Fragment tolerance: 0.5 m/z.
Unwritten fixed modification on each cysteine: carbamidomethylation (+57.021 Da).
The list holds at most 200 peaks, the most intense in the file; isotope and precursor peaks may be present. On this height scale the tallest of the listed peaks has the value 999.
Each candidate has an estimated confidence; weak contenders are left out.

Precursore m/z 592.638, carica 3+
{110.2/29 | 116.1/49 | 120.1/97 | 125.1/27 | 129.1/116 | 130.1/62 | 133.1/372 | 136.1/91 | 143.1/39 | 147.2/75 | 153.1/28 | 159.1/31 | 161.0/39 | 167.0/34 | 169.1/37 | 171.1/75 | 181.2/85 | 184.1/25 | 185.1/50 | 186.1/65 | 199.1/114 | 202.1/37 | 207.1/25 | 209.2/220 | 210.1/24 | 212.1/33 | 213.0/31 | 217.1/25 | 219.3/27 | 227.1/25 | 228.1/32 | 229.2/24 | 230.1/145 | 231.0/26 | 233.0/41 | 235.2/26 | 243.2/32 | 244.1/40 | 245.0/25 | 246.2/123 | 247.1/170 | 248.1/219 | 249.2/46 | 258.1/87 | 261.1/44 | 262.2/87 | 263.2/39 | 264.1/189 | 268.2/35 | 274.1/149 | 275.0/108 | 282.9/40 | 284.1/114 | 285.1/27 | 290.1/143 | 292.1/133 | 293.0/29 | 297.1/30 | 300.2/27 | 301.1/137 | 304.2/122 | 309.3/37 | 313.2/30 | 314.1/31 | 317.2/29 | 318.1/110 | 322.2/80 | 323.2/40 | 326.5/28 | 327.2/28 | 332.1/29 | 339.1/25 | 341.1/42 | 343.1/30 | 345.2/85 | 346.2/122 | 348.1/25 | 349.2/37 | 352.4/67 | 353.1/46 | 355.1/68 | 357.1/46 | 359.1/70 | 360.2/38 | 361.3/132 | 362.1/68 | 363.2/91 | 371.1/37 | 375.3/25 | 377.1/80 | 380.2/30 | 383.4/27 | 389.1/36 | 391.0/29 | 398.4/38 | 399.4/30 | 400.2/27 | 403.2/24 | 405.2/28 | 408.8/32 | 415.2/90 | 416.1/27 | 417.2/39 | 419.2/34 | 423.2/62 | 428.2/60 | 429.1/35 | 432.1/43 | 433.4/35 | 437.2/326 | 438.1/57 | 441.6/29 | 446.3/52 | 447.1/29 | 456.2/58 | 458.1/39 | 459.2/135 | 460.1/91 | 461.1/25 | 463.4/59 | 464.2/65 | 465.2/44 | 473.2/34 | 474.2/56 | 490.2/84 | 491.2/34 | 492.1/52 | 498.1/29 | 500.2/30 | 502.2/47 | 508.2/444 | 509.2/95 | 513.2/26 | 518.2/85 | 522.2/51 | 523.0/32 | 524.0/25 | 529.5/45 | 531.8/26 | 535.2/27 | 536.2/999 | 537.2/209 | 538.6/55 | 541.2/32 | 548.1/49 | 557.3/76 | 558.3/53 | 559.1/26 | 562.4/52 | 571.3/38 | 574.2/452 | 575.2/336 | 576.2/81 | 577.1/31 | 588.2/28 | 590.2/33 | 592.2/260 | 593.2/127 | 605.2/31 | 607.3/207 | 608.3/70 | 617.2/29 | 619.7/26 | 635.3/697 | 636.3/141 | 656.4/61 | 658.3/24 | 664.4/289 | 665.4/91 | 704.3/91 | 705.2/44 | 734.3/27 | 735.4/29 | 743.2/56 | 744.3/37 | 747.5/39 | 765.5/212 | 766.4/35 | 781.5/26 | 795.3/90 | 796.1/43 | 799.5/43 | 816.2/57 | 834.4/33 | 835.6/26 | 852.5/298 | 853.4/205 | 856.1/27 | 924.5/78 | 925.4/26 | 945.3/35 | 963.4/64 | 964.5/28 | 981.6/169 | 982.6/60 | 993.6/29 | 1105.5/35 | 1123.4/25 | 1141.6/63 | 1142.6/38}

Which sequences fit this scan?
HAIDVVCESTGVFLTK, 99%

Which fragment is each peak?
120.1 is immonium F, 129.1 is y1-H2O+, 147.2 is y1+, 181.2 is a2+ or y3++, 209.2 is b2+, 230.1 is y2-H2O+, 248.1 is y2+, 304.2 is b3-H2O+ or y5++, 318.1 is b6++, 322.2 is b3+, 361.3 is y3+, 437.2 is b4+, 438.1 is b4+ M+1, 508.2 is y4+, 509.2 is y4+ M+1, 518.2 is b5-H2O+, 536.2 is b5+, 537.2 is b5+ M+1, 607.3 is y5+, 608.3 is y5+ M+1, 635.3 is b6+, 636.3 is b6+ M+1, 664.4 is y6+, 665.4 is y6+ M+1, 765.5 is y7+, 766.4 is y7+ M+1, 795.3 is b7+, 796.1 is b7+ M+1, 852.5 is y8+, 853.4 is y8+ M+1, 924.5 is b8+, 925.4 is b8+ M+1, 981.6 is y9+, 982.6 is y9+ M+1, 1141.6 is y10+, 1142.6 is y10+ M+1

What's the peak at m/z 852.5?
Ion: y8+. m/z: 852.5. Corresponds to the last 8 residues (STGVFLTK), charge 1+.